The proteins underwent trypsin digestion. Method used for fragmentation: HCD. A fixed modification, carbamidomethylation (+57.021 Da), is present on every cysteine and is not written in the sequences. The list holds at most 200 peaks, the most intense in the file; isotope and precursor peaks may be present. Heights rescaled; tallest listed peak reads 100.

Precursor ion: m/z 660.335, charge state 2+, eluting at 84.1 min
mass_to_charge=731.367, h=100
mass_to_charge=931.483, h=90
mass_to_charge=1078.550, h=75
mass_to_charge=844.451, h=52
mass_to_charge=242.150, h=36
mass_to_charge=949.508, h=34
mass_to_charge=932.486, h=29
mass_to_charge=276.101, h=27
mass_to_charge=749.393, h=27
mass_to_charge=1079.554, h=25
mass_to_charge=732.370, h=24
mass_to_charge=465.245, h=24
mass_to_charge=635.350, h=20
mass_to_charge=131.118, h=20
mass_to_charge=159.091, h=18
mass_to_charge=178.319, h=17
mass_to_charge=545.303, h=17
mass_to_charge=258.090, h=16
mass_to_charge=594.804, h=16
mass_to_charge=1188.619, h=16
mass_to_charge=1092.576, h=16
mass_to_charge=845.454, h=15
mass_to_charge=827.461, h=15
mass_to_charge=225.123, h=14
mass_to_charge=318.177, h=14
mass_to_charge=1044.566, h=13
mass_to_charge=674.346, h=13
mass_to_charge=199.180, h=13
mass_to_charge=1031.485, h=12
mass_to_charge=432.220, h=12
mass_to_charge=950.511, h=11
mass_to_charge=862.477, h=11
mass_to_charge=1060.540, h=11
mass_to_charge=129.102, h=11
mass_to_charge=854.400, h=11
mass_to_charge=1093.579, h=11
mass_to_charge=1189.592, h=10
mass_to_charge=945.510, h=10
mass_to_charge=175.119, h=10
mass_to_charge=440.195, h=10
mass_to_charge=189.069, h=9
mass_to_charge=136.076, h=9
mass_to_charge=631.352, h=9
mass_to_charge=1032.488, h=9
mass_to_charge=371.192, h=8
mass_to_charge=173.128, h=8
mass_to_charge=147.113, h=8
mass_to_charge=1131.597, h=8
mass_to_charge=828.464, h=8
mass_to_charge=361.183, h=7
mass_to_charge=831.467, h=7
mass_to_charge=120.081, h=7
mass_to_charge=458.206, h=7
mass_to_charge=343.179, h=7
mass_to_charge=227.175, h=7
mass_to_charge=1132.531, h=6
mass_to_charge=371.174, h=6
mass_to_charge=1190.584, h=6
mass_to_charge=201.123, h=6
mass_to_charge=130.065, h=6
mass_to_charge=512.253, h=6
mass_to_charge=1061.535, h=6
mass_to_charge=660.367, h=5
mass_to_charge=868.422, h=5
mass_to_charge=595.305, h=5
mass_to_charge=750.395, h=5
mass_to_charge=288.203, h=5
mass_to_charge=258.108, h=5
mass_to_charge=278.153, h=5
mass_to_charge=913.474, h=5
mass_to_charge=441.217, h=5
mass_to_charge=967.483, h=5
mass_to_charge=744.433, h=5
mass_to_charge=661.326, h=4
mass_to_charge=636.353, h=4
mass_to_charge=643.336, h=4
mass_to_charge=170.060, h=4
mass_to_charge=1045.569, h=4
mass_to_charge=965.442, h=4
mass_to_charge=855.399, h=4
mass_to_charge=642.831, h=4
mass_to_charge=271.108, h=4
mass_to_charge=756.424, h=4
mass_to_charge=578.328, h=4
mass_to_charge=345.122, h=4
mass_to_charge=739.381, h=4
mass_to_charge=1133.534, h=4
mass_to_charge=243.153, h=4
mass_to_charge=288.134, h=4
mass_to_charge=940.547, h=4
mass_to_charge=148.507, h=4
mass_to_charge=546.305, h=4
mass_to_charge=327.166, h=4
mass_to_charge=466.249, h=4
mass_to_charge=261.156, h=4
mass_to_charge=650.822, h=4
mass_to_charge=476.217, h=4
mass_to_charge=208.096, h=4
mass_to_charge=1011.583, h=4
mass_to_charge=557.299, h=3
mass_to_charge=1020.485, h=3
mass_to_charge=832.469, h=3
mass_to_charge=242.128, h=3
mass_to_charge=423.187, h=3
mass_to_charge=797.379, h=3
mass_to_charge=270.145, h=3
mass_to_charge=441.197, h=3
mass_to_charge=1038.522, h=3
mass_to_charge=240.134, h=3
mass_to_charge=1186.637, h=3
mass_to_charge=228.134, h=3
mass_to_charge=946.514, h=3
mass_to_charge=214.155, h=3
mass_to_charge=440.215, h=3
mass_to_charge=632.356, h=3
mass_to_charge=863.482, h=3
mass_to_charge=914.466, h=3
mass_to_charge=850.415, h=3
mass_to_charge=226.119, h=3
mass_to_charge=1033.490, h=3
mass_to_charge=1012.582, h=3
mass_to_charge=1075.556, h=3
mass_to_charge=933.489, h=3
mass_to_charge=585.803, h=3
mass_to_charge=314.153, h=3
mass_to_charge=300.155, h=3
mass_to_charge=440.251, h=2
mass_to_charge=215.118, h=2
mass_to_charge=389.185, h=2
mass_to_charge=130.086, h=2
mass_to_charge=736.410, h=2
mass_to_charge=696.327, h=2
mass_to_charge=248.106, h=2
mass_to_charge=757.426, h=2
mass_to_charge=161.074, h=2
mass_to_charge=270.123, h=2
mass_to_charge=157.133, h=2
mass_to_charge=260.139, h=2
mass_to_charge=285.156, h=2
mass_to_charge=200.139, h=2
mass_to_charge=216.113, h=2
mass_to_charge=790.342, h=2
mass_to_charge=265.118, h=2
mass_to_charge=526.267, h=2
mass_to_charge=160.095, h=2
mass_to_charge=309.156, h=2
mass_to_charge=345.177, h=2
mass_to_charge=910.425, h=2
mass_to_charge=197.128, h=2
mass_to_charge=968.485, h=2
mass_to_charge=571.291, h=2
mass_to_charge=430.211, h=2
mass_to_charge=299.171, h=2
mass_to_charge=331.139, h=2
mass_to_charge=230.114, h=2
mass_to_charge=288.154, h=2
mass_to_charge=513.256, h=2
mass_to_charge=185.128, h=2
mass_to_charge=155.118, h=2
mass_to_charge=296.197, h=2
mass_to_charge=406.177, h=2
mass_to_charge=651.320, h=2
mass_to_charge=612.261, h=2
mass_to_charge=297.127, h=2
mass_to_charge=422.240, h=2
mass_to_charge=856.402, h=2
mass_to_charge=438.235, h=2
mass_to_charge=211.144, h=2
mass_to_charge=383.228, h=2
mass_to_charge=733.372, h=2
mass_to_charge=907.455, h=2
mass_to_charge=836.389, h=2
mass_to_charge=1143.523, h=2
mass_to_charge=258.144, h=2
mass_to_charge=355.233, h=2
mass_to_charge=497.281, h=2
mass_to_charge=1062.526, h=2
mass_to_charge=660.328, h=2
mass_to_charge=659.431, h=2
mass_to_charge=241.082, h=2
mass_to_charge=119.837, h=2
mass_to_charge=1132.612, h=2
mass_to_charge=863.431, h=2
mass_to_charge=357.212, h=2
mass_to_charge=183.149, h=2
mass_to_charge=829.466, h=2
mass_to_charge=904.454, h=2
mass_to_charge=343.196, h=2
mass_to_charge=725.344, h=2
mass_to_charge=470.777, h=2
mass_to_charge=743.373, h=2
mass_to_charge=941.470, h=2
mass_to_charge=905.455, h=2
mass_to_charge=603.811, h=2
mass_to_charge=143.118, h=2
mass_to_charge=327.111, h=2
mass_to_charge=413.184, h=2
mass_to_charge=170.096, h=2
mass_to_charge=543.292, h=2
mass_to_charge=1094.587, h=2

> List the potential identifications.
1) MGSLSLGELAGER (0.99)

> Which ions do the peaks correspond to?
161.074,a2+
175.119,y1+
189.069,b2+
240.134,internal GSL-H2O
242.150,internal LAG
243.153,internal LAG isotope
248.106,a3+
258.090,b3-H2O+
258.108,internal AGE
258.144,internal GSL
270.145,internal SLS-H2O
276.101,b3+
288.154,internal SLS
300.155,internal LGE
345.177,internal GSLS
361.183,y3+
371.174,b4-H2O+
371.192,internal GELA
389.185,b4+
432.220,y4+
458.206,b5-H2O+
476.217,b5+
545.303,y5+
546.305,y5+ isotope
557.299,y11-H2O++
571.291,b6-H2O+
585.803,y12-H2O++
674.346,y6+
731.367,y7+
732.370,y7+ isotope
733.372,y7+ 2nd isotope
844.451,y8+
845.454,y8+ isotope
913.474,y9-H2O+
931.483,y9+
932.486,y9+ isotope
933.489,y9+ 2nd isotope
941.470,b10-H2O+
1044.566,y10+
1045.569,y10+ isotope
1131.597,y11+
1188.619,y12+

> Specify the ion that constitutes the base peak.
That peak, m/z 731.367, is y7+: the last 7 residues (GELAGER), charge 1+.

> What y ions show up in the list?
y1, y3, y4, y5, y6, y7, y8, y9, y10, y11 and y12.

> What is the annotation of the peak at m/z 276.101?
Peak at m/z 276.101, assigned b3+: the first 3 residues (MGS), charge 1+.